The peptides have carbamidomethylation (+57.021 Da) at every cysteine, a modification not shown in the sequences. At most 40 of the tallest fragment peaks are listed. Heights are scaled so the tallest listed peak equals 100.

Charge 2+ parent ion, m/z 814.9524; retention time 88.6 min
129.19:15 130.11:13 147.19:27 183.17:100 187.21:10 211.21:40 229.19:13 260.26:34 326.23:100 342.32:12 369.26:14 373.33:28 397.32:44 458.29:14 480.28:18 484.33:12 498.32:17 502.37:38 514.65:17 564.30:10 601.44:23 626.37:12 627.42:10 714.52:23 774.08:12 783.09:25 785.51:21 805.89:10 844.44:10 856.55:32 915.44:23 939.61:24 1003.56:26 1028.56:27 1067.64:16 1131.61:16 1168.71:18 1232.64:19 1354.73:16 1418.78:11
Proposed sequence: PLDATQM[+15.9949]AALVELLK, 0.99
Formula: C72H125N17O23S; Error: +2.9 ppm; Share of listed intensity explained: 78%; Cleavages seen: 13 of 14; Residues the ladder does not order: P1-L2
Fragment annotation: 183.17 (a2) | 326.23 (b3) | 397.32 (b4) | 211.21 (b2) | 502.37 (y4) | 260.26 (y2) | 856.55 (y8) | 373.33 (y3) | 147.19 (y1) | 1028.56 (b10) | 1003.56 (y9) | 714.52 (y6) | 915.44 (b9) | 601.44 (y5) | 785.51 (y7) | 1232.64 (y11) | 480.28 (b5-H2O) | 498.32 (b5) | 1131.61 (y10) | 129.19 (y1-H2O) | 369.26 (a4) | 626.37 (b6) | 484.33 (y4-H2O) | 1418.78 (y13) | 805.89 (p-H2O++) | 844.44 (b8)

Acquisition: The proteins underwent trypsin digestion. Spectrometer: Orbitrap Fusion Lumos. MS2 resolution: low (0.5 m/z tolerance).